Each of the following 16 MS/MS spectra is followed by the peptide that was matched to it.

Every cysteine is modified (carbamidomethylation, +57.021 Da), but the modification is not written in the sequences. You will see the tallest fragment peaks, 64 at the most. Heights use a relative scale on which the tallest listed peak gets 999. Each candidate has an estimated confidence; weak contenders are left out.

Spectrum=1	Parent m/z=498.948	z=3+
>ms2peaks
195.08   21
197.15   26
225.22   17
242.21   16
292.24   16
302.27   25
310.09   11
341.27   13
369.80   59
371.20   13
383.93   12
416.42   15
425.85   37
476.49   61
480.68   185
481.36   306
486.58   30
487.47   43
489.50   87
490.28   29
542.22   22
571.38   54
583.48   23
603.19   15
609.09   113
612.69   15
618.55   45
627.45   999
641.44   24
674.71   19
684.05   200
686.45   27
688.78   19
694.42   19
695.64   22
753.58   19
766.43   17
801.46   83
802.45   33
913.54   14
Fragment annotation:
m/z 302.27: y5²⁺
m/z 766.43: y6 +Y
m/z 627.45: y10²⁺
m/z 684.05: y11²⁺ +I
m/z 618.55: y10-H2O²⁺
Hits:
1) KIPDKFYQQLSK | very strong, 99%
Calculated mass: 1493.8242 Da
Matched intensity: 46%
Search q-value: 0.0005
Taxon: Staphylococcus aureus

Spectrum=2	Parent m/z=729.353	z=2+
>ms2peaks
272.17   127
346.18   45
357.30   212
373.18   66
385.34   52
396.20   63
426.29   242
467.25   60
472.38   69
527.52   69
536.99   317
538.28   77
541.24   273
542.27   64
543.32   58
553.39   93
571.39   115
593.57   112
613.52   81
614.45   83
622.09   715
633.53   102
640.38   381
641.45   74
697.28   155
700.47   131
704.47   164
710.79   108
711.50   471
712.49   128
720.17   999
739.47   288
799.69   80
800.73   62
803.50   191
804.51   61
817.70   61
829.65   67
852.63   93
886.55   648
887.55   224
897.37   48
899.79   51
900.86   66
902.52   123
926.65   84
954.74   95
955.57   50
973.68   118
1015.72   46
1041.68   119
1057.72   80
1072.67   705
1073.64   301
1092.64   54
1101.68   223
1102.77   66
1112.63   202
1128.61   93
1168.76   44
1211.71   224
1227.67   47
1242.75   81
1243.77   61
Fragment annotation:
m/z 357.30: y3 +PLK
m/z 472.38: y4 +D
m/z 1112.63: y9
m/z 1211.71: y10 +V
m/z 346.18: b3 +VM(+15.99)V
m/z 711.50: b6 +SDY
m/z 1101.68: b9 +QFD
m/z 720.17: parent-H2O²⁺
m/z 712.49: b6 M+1
m/z 1102.77: b9 M+1
Hits:
1) VM(+15.99)VSDYQFDPLK | strong, 90%
Calculated mass: 1456.6908 Da
Matched intensity: 25%
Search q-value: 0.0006
Taxon: Staphylococcus aureus

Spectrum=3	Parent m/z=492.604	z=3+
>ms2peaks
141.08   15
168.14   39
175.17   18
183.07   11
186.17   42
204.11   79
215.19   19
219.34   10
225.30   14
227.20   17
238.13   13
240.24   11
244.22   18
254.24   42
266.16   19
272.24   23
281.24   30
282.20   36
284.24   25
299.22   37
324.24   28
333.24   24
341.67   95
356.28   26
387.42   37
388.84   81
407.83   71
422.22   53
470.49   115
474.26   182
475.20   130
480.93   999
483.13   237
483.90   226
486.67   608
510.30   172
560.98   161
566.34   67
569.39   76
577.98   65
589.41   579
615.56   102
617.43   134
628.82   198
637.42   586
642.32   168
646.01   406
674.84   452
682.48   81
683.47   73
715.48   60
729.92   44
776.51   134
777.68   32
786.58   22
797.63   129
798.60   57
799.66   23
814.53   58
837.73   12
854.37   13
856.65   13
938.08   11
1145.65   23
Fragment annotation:
m/z 566.34: y4
m/z 776.51: y6 +PI
m/z 388.84: y6²⁺
m/z 510.30: y8²⁺ +SR
m/z 560.98: y9²⁺ +T
m/z 589.41: y10²⁺ +G
m/z 646.01: y11²⁺ +I
m/z 674.84: y12²⁺ +G
m/z 186.17: b2 +QG
m/z 299.22: b3 +I
m/z 356.28: b4 +G
m/z 797.63: b8
m/z 168.14: b2-H2O
m/z 281.24: b3-H2O
m/z 282.20: b3-NH3
m/z 682.48: b7-H2O
m/z 341.67: b7-H2O²⁺
m/z 577.98: b11-H2O²⁺
m/z 642.32: b12-H2O²⁺
m/z 486.67: parent-H2O³⁺
m/z 777.68: y6 M+1
m/z 798.60: b8 M+1
Hits:
1) QGIGTSRPIVYER | very strong, 99%
Calculated mass: 1474.7892 Da
Matched intensity: 47%
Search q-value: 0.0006
Taxon: Staphylococcus aureus

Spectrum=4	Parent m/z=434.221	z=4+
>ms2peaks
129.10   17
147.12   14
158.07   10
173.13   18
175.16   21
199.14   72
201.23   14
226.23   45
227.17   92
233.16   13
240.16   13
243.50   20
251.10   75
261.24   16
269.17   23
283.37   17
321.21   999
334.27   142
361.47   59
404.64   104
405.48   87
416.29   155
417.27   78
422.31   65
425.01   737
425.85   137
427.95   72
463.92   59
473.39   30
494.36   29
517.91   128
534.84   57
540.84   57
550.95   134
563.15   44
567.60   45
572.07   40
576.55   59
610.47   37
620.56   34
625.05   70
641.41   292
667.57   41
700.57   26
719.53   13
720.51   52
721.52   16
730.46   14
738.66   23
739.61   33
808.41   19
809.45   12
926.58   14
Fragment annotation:
m/z 700.57: y6
m/z 463.92: y8²⁺ +PE
m/z 576.55: y10²⁺ +PQ
m/z 269.17: b2 +HM
m/z 199.14: b3²⁺ +K
m/z 808.41: b7
m/z 404.64: b7²⁺
m/z 517.91: b9²⁺ +PE
m/z 625.05: b11²⁺ +VD
m/z 251.10: b2-H2O
m/z 809.45: b7 M+1
Hits:
1) HMKGEPQPEVDKPKN | very strong, 99%
Calculated mass: 1732.8567 Da
Matched intensity: 14%
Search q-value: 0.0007
Taxon: Staphylococcus aureus

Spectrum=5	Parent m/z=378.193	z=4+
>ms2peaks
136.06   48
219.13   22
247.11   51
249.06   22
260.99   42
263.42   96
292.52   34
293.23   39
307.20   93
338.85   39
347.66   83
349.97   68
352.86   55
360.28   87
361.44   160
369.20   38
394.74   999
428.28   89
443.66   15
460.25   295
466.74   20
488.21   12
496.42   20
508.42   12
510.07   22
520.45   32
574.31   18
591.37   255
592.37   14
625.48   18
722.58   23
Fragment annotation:
m/z 394.74: y6²⁺
m/z 460.25: y7²⁺ +M
m/z 307.20: y7³⁺
m/z 428.28: b4
m/z 591.37: b5 +Y
m/z 722.58: b6 +M
m/z 352.86: b6-H2O²⁺
m/z 136.06: imm Y
m/z 592.37: b5 M+1
Hits:
1) KALDYMYEIAHR | strong, 90%
Calculated mass: 1508.7446 Da
Matched intensity: 66%
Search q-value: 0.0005
Taxon: Staphylococcus aureus

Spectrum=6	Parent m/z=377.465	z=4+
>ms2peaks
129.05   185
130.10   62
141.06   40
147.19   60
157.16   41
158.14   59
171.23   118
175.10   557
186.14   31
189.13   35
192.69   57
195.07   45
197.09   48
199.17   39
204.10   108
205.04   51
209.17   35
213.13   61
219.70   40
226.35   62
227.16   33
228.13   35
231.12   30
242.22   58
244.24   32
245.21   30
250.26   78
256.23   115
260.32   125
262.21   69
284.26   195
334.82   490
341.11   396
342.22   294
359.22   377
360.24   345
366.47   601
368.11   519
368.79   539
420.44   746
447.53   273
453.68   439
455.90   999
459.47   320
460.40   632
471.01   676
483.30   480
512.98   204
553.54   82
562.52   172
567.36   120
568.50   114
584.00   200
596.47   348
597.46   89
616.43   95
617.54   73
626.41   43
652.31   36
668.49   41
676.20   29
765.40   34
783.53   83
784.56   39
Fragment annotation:
m/z 147.19: y1 +K
m/z 204.10: y2 +G
m/z 341.11: y3 +H
m/z 171.23: y3²⁺
m/z 567.36: y5 +PE
m/z 284.26: y5²⁺
m/z 668.49: y6 +T
m/z 334.82: y6²⁺
m/z 783.53: y7 +D
m/z 512.98: y9²⁺ +IK
m/z 562.52: y10²⁺ +V
m/z 626.41: y11²⁺ +Q
m/z 256.23: b2 +RV
m/z 483.30: b4 +QV
m/z 596.47: b5 +I
m/z 420.44: b7²⁺ +KD
m/z 471.01: b8²⁺ +T
m/z 584.00: b10²⁺ +PE
m/z 186.14: y2-H2O
m/z 553.54: y10-H2O²⁺
m/z 228.13: a2
m/z 597.46: b5 M+1
m/z 784.56: y7 M+1
Hits:
1) RVQVIKDTPEHGK | very strong, 99%
Calculated mass: 1505.8314 Da
Matched intensity: 39%
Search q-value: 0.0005
Taxon: Staphylococcus aureus

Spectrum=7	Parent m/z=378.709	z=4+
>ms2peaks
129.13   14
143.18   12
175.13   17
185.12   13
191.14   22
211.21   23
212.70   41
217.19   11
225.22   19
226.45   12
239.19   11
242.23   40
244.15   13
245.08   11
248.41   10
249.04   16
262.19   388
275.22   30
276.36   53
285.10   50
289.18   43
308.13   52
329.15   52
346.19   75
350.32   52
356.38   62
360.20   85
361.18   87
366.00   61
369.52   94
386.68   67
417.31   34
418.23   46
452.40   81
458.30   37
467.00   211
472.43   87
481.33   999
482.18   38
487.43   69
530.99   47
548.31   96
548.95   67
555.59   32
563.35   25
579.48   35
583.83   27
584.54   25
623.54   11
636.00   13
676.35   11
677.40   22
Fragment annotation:
m/z 289.18: y2 +NR
m/z 346.19: y3 +G
m/z 417.31: y4 +A
m/z 677.40: y6 +ME
m/z 481.33: y8²⁺ +FH
m/z 530.99: y9²⁺ +V
m/z 579.48: y10²⁺ +P
m/z 467.00: y12³⁺ +KI
m/z 242.23: b2 +LK
m/z 452.40: b4 +IP
m/z 548.31: b9²⁺
m/z 583.83: b10²⁺ +A
m/z 329.15: y3-NH3
m/z 472.43: y8-H2O²⁺
Hits:
1) LKIPVFHMEAGNR | very strong, 99%
Calculated mass: 1510.8079 Da
Matched intensity: 52%
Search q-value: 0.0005
Taxon: Staphylococcus aureus

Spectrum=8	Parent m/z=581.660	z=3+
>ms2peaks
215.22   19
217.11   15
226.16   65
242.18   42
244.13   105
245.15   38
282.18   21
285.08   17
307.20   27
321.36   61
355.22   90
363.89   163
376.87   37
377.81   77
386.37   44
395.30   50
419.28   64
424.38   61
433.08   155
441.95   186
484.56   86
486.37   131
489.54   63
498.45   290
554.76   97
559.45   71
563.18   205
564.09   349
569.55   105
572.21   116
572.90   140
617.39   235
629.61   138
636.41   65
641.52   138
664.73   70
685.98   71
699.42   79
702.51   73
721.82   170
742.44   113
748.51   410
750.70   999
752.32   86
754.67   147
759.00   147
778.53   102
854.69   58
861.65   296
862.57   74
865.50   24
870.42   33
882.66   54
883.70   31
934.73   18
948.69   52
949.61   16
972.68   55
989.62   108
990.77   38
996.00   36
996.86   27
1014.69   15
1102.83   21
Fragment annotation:
m/z 486.37: y4
m/z 617.39: y5 +M
m/z 748.51: y6 +M
m/z 861.65: y7 +L
m/z 989.62: y8 +Q
m/z 1102.83: y9 +L
m/z 641.52: b5
m/z 321.36: b5²⁺
m/z 754.67: b6 +L
m/z 377.81: b6²⁺
m/z 882.66: b7 +Q
m/z 441.95: b7²⁺
m/z 498.45: b8²⁺ +L
m/z 564.09: b9²⁺ +M
m/z 629.61: b10²⁺ +M
m/z 685.98: b11²⁺ +L
m/z 750.70: b12²⁺ +E
m/z 355.22: y3-H2O
m/z 433.08: b7-H2O²⁺
m/z 489.54: b8-H2O²⁺
m/z 244.13: y2 or y4²⁺
m/z 862.57: y7 M+1
m/z 883.70: b7 M+1
m/z 990.77: y8 M+1
Hits:
1) KRNEILQLMMLEPK | very strong, 99%
Calculated mass: 1741.9583 Da
Matched intensity: 61%
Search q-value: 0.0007
Taxon: Staphylococcus aureus

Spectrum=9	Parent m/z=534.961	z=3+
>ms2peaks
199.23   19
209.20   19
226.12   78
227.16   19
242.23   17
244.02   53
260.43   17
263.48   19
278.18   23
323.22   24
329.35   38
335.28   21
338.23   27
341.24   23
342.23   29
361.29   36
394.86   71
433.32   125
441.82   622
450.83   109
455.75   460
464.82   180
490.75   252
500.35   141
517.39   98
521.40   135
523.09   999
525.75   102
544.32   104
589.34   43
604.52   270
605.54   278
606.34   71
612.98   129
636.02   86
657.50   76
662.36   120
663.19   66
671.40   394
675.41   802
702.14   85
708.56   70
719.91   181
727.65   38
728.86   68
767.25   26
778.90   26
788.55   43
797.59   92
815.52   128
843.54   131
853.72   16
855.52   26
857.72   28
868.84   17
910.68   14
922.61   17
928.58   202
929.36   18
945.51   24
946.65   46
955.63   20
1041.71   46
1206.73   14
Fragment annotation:
m/z 361.29: y3 +TIK
m/z 604.52: y5 +NE
m/z 675.41: y6 +A
m/z 338.23: y6²⁺
m/z 788.55: y7 +I
m/z 394.86: y7²⁺
m/z 946.65: y9 +GT
m/z 544.32: b5
m/z 815.52: b8 +LGT
m/z 928.58: b9 +I
m/z 500.35: b10²⁺ +A
m/z 728.86: b14²⁺
m/z 1041.71: y10-H2O
m/z 521.40: y10-H2O²⁺
m/z 636.02: y12-H2O²⁺
m/z 671.40: y13-H2O²⁺
m/z 226.12: b2-H2O
m/z 797.59: b8-H2O
m/z 455.75: b9-H2O²⁺
m/z 612.98: b12-H2O²⁺
m/z 719.91: b14-H2O²⁺
m/z 464.82: b9²⁺ or y9-H2O²⁺
Hits:
1) DKATQLGTIANETIK | very strong, 99%
Calculated mass: 1601.8625 Da
Matched intensity: 49%
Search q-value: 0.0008
Taxon: Staphylococcus aureus

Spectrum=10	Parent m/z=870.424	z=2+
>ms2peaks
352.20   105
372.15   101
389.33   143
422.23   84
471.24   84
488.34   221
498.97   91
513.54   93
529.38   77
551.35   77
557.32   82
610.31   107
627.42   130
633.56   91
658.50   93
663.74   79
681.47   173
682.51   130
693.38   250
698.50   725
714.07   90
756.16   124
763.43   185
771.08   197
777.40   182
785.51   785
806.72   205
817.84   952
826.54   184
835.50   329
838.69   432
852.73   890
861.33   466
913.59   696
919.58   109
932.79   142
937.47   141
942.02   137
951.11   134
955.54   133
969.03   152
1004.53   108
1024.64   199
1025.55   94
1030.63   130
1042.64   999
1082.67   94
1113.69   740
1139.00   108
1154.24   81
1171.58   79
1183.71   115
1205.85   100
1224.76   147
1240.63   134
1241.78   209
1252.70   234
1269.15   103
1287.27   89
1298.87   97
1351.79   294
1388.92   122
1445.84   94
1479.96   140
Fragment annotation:
m/z 389.33: y3 +QNK
m/z 488.34: y4 +V
m/z 698.50: y6 +PI
m/z 785.51: y7 +S
m/z 913.59: y9 +GA
m/z 1042.64: y10 +E
m/z 1113.69: y11 +A
m/z 557.32: y11²⁺
m/z 1241.78: y12 +Q
m/z 1388.92: y13 +F
m/z 1445.84: y14 +G
m/z 352.20: b3 +M(+15.99)FG
m/z 627.42: b5 +FQ
m/z 955.54: b9
m/z 1252.70: b12 +SPI
m/z 1351.79: b13 +V
m/z 1224.76: y12-NH3
m/z 610.31: b5-NH3
m/z 937.47: b9-H2O
m/z 681.47: y6-NH3 or b6-NH3
m/z 1024.64: y10-H2O or b10-H2O
m/z 861.33: parent-H2O²⁺
Hits:
1) M(+15.99)FGFQAEGASPIVQNK | very strong, 99%
Calculated mass: 1738.8349 Da
Matched intensity: 49%
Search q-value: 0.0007
Taxon: Staphylococcus aureus

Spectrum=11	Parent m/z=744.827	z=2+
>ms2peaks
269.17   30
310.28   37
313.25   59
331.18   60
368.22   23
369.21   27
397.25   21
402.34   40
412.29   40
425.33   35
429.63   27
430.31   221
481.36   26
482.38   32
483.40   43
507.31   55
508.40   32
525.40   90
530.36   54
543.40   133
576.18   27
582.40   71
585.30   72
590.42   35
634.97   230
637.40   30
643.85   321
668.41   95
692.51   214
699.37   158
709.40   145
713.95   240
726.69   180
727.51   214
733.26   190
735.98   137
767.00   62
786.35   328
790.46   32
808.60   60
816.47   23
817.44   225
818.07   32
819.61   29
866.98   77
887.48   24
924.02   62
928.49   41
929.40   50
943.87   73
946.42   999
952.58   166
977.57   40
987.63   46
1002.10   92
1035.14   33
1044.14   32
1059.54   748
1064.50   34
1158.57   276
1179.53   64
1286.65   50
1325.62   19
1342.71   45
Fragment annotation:
m/z 310.28: y2 +YK
m/z 425.33: y3 +D
m/z 585.30: y4 +C
m/z 699.37: y5 +N
m/z 786.35: y6 +S
m/z 946.42: y7 +C
m/z 1059.54: y8 +I
m/z 530.36: y8²⁺
m/z 1158.57: y9 +V
m/z 1286.65: y10 +Q
m/z 643.85: y10²⁺
m/z 331.18: b3 +TTQ
m/z 430.31: b4 +V
m/z 543.40: b5 +I
m/z 790.46: b7 +CS
m/z 1064.50: b9 +NC
m/z 1179.53: b10 +D
m/z 1342.71: b11 +Y
m/z 928.49: y7-H2O
m/z 929.40: y7-NH3
m/z 634.97: y10-H2O²⁺
m/z 313.25: b3-H2O
m/z 412.29: b4-H2O
m/z 525.40: b5-H2O
m/z 887.48: b8-NH3
m/z 1325.62: b11-NH3
m/z 402.34: a4
m/z 735.98: parent-H2O²⁺
Hits:
1) TTQVICSNCDYK | very strong, 99%
Calculated mass: 1487.6385 Da
Matched intensity: 61%
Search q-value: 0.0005

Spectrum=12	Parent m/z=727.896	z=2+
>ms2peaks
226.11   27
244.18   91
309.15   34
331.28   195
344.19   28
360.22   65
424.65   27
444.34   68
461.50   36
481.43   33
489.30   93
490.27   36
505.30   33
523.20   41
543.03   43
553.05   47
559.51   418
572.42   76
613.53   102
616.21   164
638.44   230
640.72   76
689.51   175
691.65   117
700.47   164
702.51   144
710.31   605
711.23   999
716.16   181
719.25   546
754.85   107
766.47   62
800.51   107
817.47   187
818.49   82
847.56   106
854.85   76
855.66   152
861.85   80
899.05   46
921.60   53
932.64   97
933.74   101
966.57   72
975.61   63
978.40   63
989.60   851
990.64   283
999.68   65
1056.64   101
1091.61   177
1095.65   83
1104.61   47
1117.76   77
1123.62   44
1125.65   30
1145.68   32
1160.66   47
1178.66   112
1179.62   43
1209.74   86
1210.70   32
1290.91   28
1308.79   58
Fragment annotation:
m/z 360.22: y3 +NVK
m/z 489.30: y4 +E
m/z 689.51: y6 +SL
m/z 817.47: y7 +Q
m/z 932.64: y8 +D
m/z 989.60: y9 +G
m/z 1117.76: y10 +K
m/z 559.51: y10²⁺
m/z 616.21: y11²⁺ +I
m/z 638.44: b6
m/z 766.47: b7 +Q
m/z 966.57: b9 +SL
m/z 1095.65: b10 +E
m/z 1209.74: b11 +N
m/z 1308.79: b12 +V
m/z 800.51: y7-NH3
m/z 505.30: b5-H2O
m/z 1290.91: b12-H2O
m/z 719.25: parent-H2O²⁺
m/z 490.27: y4 M+1
m/z 818.49: y7 M+1
m/z 990.64: y9 M+1
m/z 1210.70: b11 M+1
Hits:
1) (-17.03)-QLIKGDQSLENVK | very strong, 99%
Calculated mass: 1453.7777 Da
Matched intensity: 45%
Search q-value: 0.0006
Taxon: Staphylococcus aureus

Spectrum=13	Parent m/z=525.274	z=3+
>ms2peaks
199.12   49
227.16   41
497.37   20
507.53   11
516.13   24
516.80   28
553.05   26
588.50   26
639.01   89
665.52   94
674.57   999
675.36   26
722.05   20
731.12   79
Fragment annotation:
m/z 553.05: y10²⁺
m/z 588.50: y11²⁺ +A
m/z 639.01: y12²⁺ +T
m/z 674.57: y13²⁺ +A
m/z 731.12: y14²⁺ +L
m/z 227.16: b2 +LL
m/z 665.52: y13-H2O²⁺
m/z 722.05: y14-H2O²⁺
m/z 199.12: a2
Hits:
1) LLATAGEEKEQEGAK | strong, 90%
Calculated mass: 1572.7995 Da
Matched intensity: 93%
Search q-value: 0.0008
Taxon: Staphylococcus aureus

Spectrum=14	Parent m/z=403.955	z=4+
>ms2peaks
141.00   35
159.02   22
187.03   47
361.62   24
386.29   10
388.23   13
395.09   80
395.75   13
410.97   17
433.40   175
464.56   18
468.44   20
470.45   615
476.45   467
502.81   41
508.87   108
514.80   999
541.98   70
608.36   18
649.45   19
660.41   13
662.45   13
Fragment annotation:
m/z 468.44: y8²⁺
m/z 541.98: y9²⁺ +F
m/z 361.62: y9³⁺
m/z 433.40: y11³⁺ +SK
m/z 476.45: y12³⁺ +E
m/z 514.80: y13³⁺ +D
m/z 187.03: b2 +AD
m/z 470.45: y12-H2O³⁺
m/z 508.87: y13-H2O³⁺
m/z 159.02: a2
Hits:
1) ADESKFDQFKGNVK | strong, 90%
Calculated mass: 1611.7893 Da
Matched intensity: 90%
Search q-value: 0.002
Taxon: Staphylococcus aureus

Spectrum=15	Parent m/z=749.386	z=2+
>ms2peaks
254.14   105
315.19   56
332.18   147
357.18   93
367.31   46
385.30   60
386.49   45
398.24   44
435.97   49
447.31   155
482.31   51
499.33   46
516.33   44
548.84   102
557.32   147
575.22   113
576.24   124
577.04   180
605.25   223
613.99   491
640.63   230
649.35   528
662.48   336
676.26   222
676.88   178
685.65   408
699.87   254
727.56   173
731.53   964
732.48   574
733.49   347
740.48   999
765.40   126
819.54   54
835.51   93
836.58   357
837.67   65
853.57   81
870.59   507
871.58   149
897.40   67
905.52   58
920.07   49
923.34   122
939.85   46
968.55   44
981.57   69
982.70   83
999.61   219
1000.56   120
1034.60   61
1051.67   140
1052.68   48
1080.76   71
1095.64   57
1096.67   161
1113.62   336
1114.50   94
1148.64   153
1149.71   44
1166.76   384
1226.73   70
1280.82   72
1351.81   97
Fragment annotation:
m/z 332.18: y3 +NAK
m/z 447.31: y4 +D
m/z 662.48: y6 +SK
m/z 733.49: y7 +A
m/z 870.59: y8 +H
m/z 435.97: y8²⁺
m/z 999.61: y9 +E
m/z 1113.62: y10 +N
m/z 1226.73: y11 +L
m/z 613.99: y11²⁺
m/z 649.35: y12²⁺ +A
m/z 699.87: y13²⁺ +T
m/z 385.30: b4
m/z 499.33: b5 +N
m/z 765.40: b7 +EH
m/z 836.58: b8 +A
m/z 1051.67: b10 +SK
m/z 1166.76: b11 +D
m/z 1351.81: b13 +NA
m/z 315.19: y3-NH3
m/z 853.57: y8-NH3
m/z 981.57: y9-H2O
m/z 1095.64: y10-H2O
m/z 1096.67: y10-NH3
m/z 254.14: b3-H2O
m/z 482.31: b5-NH3
m/z 819.54: b8-NH3
m/z 905.52: b9-H2O
m/z 1034.60: b10-NH3
m/z 1148.64: b11-H2O
m/z 557.32: y10²⁺ or y5-H2O
m/z 740.48: parent-H2O²⁺
m/z 837.67: b8 M+1
m/z 871.58: y8 M+1
m/z 1000.56: y9 M+1
m/z 1052.68: b10 M+1
m/z 1114.50: y10 M+1
Hits:
1) VTALNEHASKDNAK | very strong, 99%
Calculated mass: 1496.7583 Da
Matched intensity: 62%
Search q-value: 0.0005

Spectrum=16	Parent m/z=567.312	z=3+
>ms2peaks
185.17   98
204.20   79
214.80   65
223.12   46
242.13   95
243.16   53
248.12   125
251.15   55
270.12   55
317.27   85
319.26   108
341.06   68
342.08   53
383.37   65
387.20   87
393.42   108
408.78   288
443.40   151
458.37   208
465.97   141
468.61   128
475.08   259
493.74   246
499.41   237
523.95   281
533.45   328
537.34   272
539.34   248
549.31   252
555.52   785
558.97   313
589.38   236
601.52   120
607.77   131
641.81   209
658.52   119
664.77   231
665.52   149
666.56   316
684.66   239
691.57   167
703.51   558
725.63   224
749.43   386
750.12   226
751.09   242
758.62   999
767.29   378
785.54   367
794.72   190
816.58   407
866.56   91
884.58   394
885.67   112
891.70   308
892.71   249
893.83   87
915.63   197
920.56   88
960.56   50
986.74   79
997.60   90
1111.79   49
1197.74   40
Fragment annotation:
m/z 248.12: y2 +TK
m/z 319.26: y3 +A
m/z 589.38: y6 +NGV
m/z 703.51: y7 +N
m/z 816.58: y8 +I
m/z 408.78: y8²⁺
m/z 915.63: y9 +V
m/z 986.74: y10 +A
m/z 493.74: y10²⁺
m/z 758.62: y15²⁺
m/z 185.17: b2 +AL
m/z 387.20: b4 +SD
m/z 601.52: b6 +VD
m/z 785.54: b8 +IA
m/z 393.42: b8²⁺
m/z 884.58: b9 +V
m/z 997.60: b10 +I
m/z 499.41: b10²⁺
m/z 1111.79: b11 +N
m/z 641.81: b13²⁺ +NG
m/z 691.57: b14²⁺ +V
m/z 866.56: b9-H2O
m/z 885.67: b9 M+1
Hits:
1) ALSDVDIAVINNGVATK | very strong, 99%
Calculated mass: 1698.9152 Da
Matched intensity: 41%
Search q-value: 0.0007
Taxon: Staphylococcus aureus

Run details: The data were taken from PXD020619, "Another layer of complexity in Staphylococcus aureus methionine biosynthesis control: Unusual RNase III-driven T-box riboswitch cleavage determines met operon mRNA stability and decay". Sample from Staphylococcus aureus subsp. aureus str. Newman. Digestion enzyme: trypsin. Expect fragment mass errors of up to 0.5 m/z.